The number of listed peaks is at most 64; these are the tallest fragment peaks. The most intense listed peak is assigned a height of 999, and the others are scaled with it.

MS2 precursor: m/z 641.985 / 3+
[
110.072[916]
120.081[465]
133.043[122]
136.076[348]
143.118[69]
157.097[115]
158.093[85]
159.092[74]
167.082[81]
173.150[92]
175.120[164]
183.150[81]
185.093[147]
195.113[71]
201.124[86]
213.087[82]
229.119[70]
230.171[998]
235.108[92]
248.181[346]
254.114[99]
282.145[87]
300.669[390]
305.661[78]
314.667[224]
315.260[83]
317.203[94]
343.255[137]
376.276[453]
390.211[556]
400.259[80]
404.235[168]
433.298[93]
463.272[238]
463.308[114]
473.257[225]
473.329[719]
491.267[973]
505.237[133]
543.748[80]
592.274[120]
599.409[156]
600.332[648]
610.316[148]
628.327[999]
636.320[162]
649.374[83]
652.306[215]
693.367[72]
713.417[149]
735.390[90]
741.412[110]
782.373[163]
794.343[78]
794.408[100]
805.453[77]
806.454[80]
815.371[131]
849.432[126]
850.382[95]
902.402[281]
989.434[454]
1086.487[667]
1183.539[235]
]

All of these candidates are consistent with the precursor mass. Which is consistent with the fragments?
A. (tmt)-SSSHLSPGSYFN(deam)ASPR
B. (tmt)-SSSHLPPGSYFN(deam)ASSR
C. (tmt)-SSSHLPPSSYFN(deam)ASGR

Option C: (tmt)-SSSHLPPSSYFN(deam)ASGR. Counting the matched b and y ions gives 9 for A, 12 for B and 17 for C.

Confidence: very high
Peak identities: 175.12 -> y1 +R; 390.21 -> y4 +ASG; 505.24 -> y5 +N(deam); 652.31 -> y6 +F; 815.37 -> y7 +Y; 902.40 -> y8 +S; 989.43 -> y9 +S; 1086.49 -> y10 +P; 543.75 -> y10^2+; 1183.54 -> y11 +P; 592.27 -> y11^2+; 317.20 -> b1 +(tmt)-S; 404.24 -> b2 +S; 491.27 -> b3 +S; 628.33 -> b4 +H; 314.67 -> b4^2+; 741.41 -> b5 +L; 158.09 -> y1-NH3; 473.26 -> b3-H2O; 610.32 -> b4-H2O; 305.66 -> b4-H2O^2+; 463.27 -> a3; 600.33 -> a4; 713.42 -> a5; 157.10 -> internal PS-CO; 167.08 -> internal PS-H2O; 185.09 -> internal PS; 195.11 -> internal PP; 282.15 -> internal PPS; 110.07 -> imm. H; 120.08 -> imm. F; 136.08 -> imm. Y; 230.17 -> intact tag